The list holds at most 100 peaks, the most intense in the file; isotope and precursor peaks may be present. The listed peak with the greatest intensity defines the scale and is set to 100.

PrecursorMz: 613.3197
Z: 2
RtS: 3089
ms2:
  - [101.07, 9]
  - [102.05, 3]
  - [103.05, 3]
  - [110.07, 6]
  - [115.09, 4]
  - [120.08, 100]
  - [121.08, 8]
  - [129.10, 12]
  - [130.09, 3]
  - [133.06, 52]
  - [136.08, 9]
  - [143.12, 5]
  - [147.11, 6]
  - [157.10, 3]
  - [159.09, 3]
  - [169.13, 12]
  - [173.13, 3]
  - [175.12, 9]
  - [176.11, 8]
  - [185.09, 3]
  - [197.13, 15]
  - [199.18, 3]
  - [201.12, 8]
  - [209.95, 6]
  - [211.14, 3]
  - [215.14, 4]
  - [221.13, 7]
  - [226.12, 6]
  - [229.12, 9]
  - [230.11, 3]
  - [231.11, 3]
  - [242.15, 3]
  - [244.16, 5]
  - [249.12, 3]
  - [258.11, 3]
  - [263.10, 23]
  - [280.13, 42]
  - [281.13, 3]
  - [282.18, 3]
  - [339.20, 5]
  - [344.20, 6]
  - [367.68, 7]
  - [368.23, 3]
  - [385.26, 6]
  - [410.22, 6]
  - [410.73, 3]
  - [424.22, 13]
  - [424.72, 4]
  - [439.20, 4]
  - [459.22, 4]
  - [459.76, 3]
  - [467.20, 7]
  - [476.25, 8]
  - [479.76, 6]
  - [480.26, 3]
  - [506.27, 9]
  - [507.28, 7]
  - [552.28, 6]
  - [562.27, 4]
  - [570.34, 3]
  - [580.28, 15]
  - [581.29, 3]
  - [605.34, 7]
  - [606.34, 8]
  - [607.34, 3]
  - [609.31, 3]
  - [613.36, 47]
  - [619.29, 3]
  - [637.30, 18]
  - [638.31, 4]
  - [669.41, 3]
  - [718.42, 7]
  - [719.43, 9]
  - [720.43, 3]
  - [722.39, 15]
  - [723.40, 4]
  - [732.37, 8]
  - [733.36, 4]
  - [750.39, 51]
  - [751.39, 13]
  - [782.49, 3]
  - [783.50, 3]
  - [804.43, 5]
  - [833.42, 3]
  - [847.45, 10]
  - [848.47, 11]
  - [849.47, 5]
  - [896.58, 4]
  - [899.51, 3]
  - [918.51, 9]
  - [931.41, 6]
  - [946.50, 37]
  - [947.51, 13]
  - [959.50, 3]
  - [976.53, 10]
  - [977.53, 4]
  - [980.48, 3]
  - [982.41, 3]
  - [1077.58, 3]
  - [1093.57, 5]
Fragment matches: 120.08 immonium F; 133.06 y1; 750.39 b8; 280.13 y2; 946.50 b10; 263.10 y2-NH3; 637.30 b7; 580.28 b6; 197.13 internal PV; 722.39 a8; 424.22 b9(2+); 947.51 b10 isotope; 751.39 b8 isotope; 169.13 internal PV-CO; 918.51 a10; 476.25 y4; 121.08 immonium F isotope; 732.37 b8-H2O; 467.20 b5; 110.07 immonium H; 344.20 internal PVF; 552.28 a6; 1093.57 b11; 424.72 b9(2+) isotope; 439.20 a5; 733.36 b8-NH3; 723.40 a8 isotope; 562.27 b6-H2O; 459.22 y4-NH3; 638.31 b7 isotope; 581.29 b6 isotope; 609.31 a7; 281.13 y2 isotope; 619.29 b7-H2O; 211.14 internal LP
Hits:
  GGNTHLGLPVFN, 0.99
PTMs: none; Chemical formula: C55H84N16O16; Calculated monoisotopic mass: 1224.6251 Da; Error: -0.2 ppm; Share of listed intensity explained: 58%; Backbone bonds with an ion: 7 of 11; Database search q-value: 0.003; From protein: Succinate--CoA ligase [ADP/GDP-forming] subunit alpha, mitochondrial (LOC116307395, A0A6P8J9G9); Position in protein: 75-86; Cleavage: one end was not made by the enzyme

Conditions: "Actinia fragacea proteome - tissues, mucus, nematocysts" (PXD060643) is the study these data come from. organism=Actinia fragacea. Protein cleavage by trypsin. Instrument = Q Exactive HF.